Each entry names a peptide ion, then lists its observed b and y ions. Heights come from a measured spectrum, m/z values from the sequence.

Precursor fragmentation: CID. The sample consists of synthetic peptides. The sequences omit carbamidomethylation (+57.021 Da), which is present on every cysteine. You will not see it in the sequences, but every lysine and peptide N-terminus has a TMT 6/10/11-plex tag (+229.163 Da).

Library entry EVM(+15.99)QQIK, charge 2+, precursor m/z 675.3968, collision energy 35
359.213 67 b(1)
376.276 100 y(1)
458.281 67 b(2)
489.360 33 y(2)
974.518 33 b(6)

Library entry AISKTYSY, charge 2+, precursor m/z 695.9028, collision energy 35
301.207 17 b(1)
414.291 17 b(2)
429.794 22 b(4)(2+)
445.745 2 y(5)(2+)
480.318 23 b(5)(2+)
489.261 2 y(6)(2+)
501.323 8 b(3)
533.224 21 y(4)
545.803 1 y(7)(2+)
561.850 71 b(6)(2+)
605.366 100 b(7)(2+)
858.581 3 b(4)
890.482 4 y(5)
959.629 3 b(5)
977.514 26 y(6)
1090.598 15 y(7)

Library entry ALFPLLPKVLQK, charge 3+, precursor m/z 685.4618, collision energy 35
301.207 24 b(1)
309.213 2 y(3)(2+)
358.747 7 y(4)(2+)
376.276 61 y(1)
414.291 36 b(2)
504.334 15 y(2)
537.376 6 y(5)(2+)
561.360 60 b(3)
585.902 88 y(6)(2+)
617.418 26 y(3)
642.444 39 y(7)(2+)
669.949 29 b(8)(2+)
698.986 4 y(8)(2+)
716.487 14 y(4)
719.484 23 b(9)(2+)
747.513 100 y(9)(2+)
771.497 19 b(5)
776.026 21 b(10)(2+)
821.047 40 y(10)(2+)
840.055 18 b(11)(2+)
877.589 20 y(11)(2+)
884.581 33 b(6)
1073.745 3 y(5)
1170.797 21 y(6)
1283.881 1 y(7)
1338.891 2 b(8)

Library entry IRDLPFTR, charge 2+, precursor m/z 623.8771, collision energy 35
276.167 1 y(2)
343.254 4 b(1)
374.703 3 y(6)(2+)
412.763 1 b(5)(2+)
423.235 3 y(3)
486.297 3 b(6)(2+)
499.355 10 b(2)
520.288 13 y(4)
536.821 15 b(7)(2+)
614.382 100 b(3)
633.372 82 y(5)
727.466 9 b(4)
748.399 15 y(6)
904.500 4 y(7)
971.588 3 b(6)
1072.635 13 b(7)

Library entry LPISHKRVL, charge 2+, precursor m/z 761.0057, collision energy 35
231.170 2 y(2)
343.254 36 b(1)
387.271 1 y(3)
440.307 1 b(2)
484.814 2 y(6)(2+)
553.391 5 b(3)
567.874 2 b(6)(2+)
589.882 62 y(8)(2+)
640.423 5 b(4)
645.924 26 b(7)(2+)
695.458 27 b(8)(2+)
744.529 7 y(4)
777.482 2 b(5)
881.588 6 y(5)
968.620 9 y(6)
1081.704 2 y(7)
1134.740 2 b(6)
1178.757 100 y(8)

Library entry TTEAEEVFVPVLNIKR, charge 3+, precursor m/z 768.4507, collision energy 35
331.218 4 b(1)
380.256 1 y(4)(2+)
432.266 3 b(2)
436.798 3 y(5)(2+)
486.332 3 y(6)(2+)
532.377 2 y(2)
534.858 31 y(7)(2+)
561.308 17 b(3)
584.392 14 y(8)(2+)
632.345 16 b(4)
645.461 2 y(3)
657.927 13 y(9)(2+)
707.461 20 y(10)(2+)
761.388 5 b(5)
771.982 2 y(11)(2+)
836.503 7 y(12)(2+)
872.022 10 y(13)(2+)
872.588 24 y(5)
890.430 54 b(6)
936.543 6 y(14)(2+)
971.656 7 y(6)
987.067 35 y(15)(2+)
989.499 40 b(7)
1065.117 13 b(15)(2+)
1068.709 100 y(7)
1136.567 24 b(8)
1167.777 8 y(8)
1235.636 15 b(9)
1314.846 7 y(9)
1413.914 2 y(10)

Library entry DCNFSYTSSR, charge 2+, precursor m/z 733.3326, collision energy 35
262.151 5 y(2)
345.197 58 b(1)
349.183 6 y(3)
450.231 13 y(4)
481.222 1 y(8)(2+)
505.228 17 b(2)
561.238 5 y(9)(2+)
613.294 19 y(5)
619.271 42 b(3)
700.326 71 y(6)
766.339 47 b(4)
847.394 31 y(7)
853.371 72 b(5)
961.437 28 y(8)
1016.435 58 b(6)
1117.482 43 b(7)
1121.468 100 y(9)
1204.514 18 b(8)
1291.546 30 b(9)

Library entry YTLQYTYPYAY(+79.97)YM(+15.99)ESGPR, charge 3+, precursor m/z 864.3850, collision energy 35
329.193 3 y(3)
416.225 5 y(4)
494.281 1 b(2)
545.268 4 y(5)
585.220 4 y(9)(2+)
607.365 3 b(3)
692.303 2 y(6)
715.278 100 y(11)(2+)
735.424 11 b(4)
796.810 22 y(12)(2+)
847.334 8 y(13)(2+)
855.367 13 y(7)
898.487 5 b(5)
928.865 2 y(14)(2+)
992.895 1 y(15)(2+)
999.535 12 b(6)
1098.396 10 y(8)
1099.961 6 y(17)(2+)
1162.598 46 b(7)
1169.433 6 y(9)
1332.497 2 y(10)
1422.714 2 b(9)
1429.549 15 y(11)

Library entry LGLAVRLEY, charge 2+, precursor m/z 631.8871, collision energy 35
340.192 1 y(5)(2+)
343.254 12 b(1)
400.276 8 b(2)
420.287 32 b(6)(2+)
476.829 11 b(7)(2+)
513.360 14 b(3)
541.350 100 b(8)(2+)
580.309 4 y(4)
584.397 23 b(4)
679.377 4 y(5)
683.465 14 b(5)
750.414 10 y(6)
863.499 5 y(7)
920.520 36 y(8)
952.651 3 b(7)

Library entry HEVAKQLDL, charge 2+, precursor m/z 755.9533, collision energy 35
367.229 6 b(1)
496.272 11 b(2)
512.321 8 b(5)(2+)
576.351 17 b(6)(2+)
595.340 7 b(3)
632.893 24 b(7)(2+)
666.377 4 b(4)
690.406 100 b(8)(2+)
845.529 5 y(5)
916.567 10 y(6)
1015.635 12 y(7)
1023.635 1 b(5)
1144.677 9 y(8)

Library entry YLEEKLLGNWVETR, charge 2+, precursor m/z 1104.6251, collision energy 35
393.234 29 b(1)
405.209 7 y(3)
487.756 3 y(8)(2+)
504.278 13 y(4)
506.318 20 b(2)
635.360 53 b(3)
674.418 6 b(7)(2+)
690.357 21 y(5)
702.929 9 b(8)(2+)
722.927 73 y(10)(2+)
759.950 30 b(9)(2+)
764.403 44 b(4)
787.449 44 y(11)(2+)
804.400 19 y(6)
851.970 24 y(12)(2+)
852.990 43 b(10)(2+)
861.421 92 y(7)
902.524 44 b(11)(2+)
908.512 45 y(13)(2+)
967.045 54 b(12)(2+)
974.505 63 y(8)
1017.569 59 b(13)(2+)
1087.589 100 y(9)
1121.661 48 b(5)
1234.745 63 b(6)
1347.829 84 b(7)
1404.850 22 b(8)
1444.847 55 y(10)
1518.893 33 b(9)
1573.890 42 y(11)
1702.932 31 y(12)
1704.973 33 b(10)
1804.041 27 b(11)
1816.017 26 y(13)
1933.083 85 b(12)

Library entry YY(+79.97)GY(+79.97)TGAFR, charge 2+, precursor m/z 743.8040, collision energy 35
276.150 1 y(5)(2+)
322.187 48 y(2)
393.234 72 b(1)
450.246 53 y(4)
547.691 8 y(8)(2+)
551.294 35 y(5)
636.263 66 b(2)
693.285 17 b(3)
794.323 6 y(6)
851.345 54 y(7)
936.314 37 b(4)
1037.362 14 b(5)
1094.383 72 b(6)
1165.421 100 b(7)
1312.489 78 b(8)

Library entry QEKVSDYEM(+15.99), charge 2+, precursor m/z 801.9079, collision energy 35
358.229 2 b(1)
458.159 4 y(3)
472.302 5 b(4)(2+)
487.271 5 b(2)
515.818 3 b(5)(2+)
558.776 1 y(7)(2+)
573.186 100 y(4)
654.864 15 b(7)(2+)
719.385 62 b(8)(2+)
844.529 3 b(3)
943.598 3 b(4)
1030.630 1 b(5)
1116.544 3 y(7)
1145.657 6 b(6)
1245.587 1 y(8)
1308.720 1 b(7)
1437.763 2 b(8)

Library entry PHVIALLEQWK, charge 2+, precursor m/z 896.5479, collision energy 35
374.239 3 b(5)(2+)
376.276 28 y(1)
430.781 3 b(6)(2+)
464.282 54 b(2)
487.323 1 b(7)(2+)
551.845 1 b(8)(2+)
562.355 41 y(2)
563.350 84 b(3)
615.874 1 b(9)(2+)
676.434 62 b(4)
690.414 40 y(3)
708.914 3 b(10)(2+)
733.440 1 y(10)(2+)
747.471 65 b(5)
819.456 68 y(4)
860.556 60 b(6)
932.540 54 y(5)
973.640 40 b(7)
1045.624 53 y(6)
1102.682 41 b(8)
1116.661 88 y(7)
1229.745 100 y(8)
1230.741 69 b(9)
1328.814 25 y(9)
1416.820 10 b(10)
1465.873 9 y(10)